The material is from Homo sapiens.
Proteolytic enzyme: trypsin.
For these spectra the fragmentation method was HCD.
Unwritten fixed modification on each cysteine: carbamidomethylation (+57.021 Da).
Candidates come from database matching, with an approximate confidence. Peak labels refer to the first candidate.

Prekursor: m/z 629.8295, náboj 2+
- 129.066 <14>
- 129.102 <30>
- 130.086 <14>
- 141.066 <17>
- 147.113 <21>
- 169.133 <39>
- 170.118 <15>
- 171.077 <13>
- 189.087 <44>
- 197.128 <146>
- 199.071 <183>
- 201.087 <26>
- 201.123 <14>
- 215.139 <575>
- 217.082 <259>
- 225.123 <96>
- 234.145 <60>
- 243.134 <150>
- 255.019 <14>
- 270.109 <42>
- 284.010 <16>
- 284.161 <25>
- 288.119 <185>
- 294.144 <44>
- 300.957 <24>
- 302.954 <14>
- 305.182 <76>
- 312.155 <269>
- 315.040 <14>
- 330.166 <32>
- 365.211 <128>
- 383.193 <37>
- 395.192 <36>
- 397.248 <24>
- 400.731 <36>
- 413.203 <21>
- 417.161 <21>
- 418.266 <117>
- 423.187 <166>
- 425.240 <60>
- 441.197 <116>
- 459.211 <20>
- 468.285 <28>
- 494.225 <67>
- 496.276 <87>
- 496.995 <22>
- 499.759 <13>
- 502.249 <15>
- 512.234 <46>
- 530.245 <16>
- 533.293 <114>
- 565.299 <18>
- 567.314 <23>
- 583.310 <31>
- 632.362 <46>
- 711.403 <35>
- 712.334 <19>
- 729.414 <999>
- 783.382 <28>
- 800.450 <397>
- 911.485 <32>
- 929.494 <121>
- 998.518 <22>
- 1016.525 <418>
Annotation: 147.113 = y1 +K; 234.145 = y2 +S; 305.182 = y3 +A; 418.266 = y4 +L; 533.293 = y5 +D; 632.362 = y6 +V; 729.414 = y7 +P; 365.211 = y7^2; 800.450 = y8 +A; 400.731 = y8^2; 929.494 = y9 +E; 1016.525 = y10 +S; 243.134 = b2 +Q(+0.98)L; 330.166 = b3 +S; 459.211 = b4 +E; 530.245 = b5 +A; 129.102 = y1-18; 130.086 = y1-17; 711.403 = y7-18; 911.485 = y9-18; 998.518 = y10-18; 499.759 = y10-18^2; 225.123 = b2-18; 312.155 = b3-18; 441.197 = b4-18; 512.234 = b5-18; 215.139 = a2; 502.249 = a5; 169.133 = int PV-28; 189.087 = int SE-28; 197.128 = int PV; 199.071 = int SE-18; 201.087 = int EA; 201.123 = int LS; 217.082 = int SE; 270.109 = int SEA-18; 288.119 = int SEA; 383.193 = int APVD; 425.240 = int PVDL; 496.276 = int PVDLA; 583.310 = int PVDLAS
Putative peptide: Q(+0.98)LSEAPVDLASK
ID confidence: 99%
Formula: C54H91N13O21
Theoretical neutral mass: 1257.6452 Da
Protein: TERF1-interacting nuclear factor 2 (TINF2, Q9BSI4)
Position in protein: 120-131